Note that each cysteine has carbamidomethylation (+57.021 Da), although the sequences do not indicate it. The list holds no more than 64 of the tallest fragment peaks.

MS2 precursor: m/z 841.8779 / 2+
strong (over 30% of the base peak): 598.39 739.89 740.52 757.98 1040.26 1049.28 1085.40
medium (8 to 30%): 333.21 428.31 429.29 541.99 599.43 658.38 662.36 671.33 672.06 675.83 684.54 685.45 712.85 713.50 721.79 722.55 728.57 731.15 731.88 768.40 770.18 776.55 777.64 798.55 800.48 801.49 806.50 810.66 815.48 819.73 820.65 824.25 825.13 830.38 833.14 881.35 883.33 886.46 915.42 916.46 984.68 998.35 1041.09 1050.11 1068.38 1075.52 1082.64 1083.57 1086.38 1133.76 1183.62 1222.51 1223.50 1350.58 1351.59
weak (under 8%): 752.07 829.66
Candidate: NLKELSDDCFQQW, 99%
Modified residues: only the fixed ones; Precursor mass error: +0.4 ppm; Cleavages seen: 8 of 12; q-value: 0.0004; Protein match: Lysosomal Pro-X carboxypeptidase (PRCP, P42785); Residues: 386-398; Organism: Homo sapiens
Matched peaks:
- 739.89: b12^2+
- 598.39: b5
- 1085.40: y8
- 1350.58: b11
- 1351.59: b11 iso1
- 1086.38: y8 iso1
- 800.48: b7
- 833.14: parent-H2O^2+
- 1222.51: b10
- 915.42: b8
- 685.45: b6
- 768.40: y5
- 1223.50: b10 iso1
- 599.43: b5 iso1
- 801.49: b7 iso1
- 998.35: y7
- 883.33: y6
- 1075.52: b9
- 916.46: b8 iso1
- 333.21: y2
- 1068.38: y8-NH3

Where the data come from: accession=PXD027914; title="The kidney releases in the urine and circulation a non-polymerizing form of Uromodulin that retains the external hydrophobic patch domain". The sample originates from Homo sapiens. Sample details: method: Orbitrap Fusion Lumos, chymotrypsin digest, CID. Proteolytic enzyme: chymotrypsin. Fragmented by CID. Fragments were measured at unit resolution, so match them within 0.5 m/z.